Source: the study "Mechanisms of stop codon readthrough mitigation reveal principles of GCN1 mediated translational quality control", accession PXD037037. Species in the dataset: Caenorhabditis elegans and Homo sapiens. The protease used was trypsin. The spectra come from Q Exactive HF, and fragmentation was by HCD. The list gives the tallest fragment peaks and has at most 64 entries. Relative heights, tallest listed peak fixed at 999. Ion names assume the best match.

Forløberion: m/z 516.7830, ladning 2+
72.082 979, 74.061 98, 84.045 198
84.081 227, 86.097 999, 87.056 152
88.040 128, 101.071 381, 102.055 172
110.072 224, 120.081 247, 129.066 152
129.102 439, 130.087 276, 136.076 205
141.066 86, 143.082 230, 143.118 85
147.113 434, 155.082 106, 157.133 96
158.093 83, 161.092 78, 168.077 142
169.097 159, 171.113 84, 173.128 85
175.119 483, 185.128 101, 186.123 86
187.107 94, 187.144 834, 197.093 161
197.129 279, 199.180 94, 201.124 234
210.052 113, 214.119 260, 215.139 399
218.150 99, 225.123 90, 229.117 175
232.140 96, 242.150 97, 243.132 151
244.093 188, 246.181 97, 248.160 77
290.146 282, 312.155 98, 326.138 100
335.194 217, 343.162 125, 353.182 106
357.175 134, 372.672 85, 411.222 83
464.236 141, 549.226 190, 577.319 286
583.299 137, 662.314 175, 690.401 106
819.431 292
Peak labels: immonium L/I = 86.097, immonium V = 72.082, y1-H2O = 129.102, y1 = 147.113, y5 = 577.319, y1-NH3 = 130.087, b2 = 214.119, immonium K-NH3 = 84.081, y3 = 335.194, immonium E-H2O = 84.045, immonium E = 102.055, b2-NH3 = 197.093, immonium N = 87.056, y4 = 464.236, internal NEI = 357.175, b3 = 343.162, y6 = 690.401, b3-NH3 = 326.138, immonium T = 74.061, a2 = 186.123, y2 = 248.160
Candidates, best first:
* VNEIIESTK: 0.99
Modifications: none
Explained intensity: 43%
Bonds covered: 7 of 8
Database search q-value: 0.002
Source protein: Small-subunit processome Utp12 domain-containing protein (CELE_F13H8.2, Q19433)
Taxon: Caenorhabditis elegans
Order taken from the database: V1-N2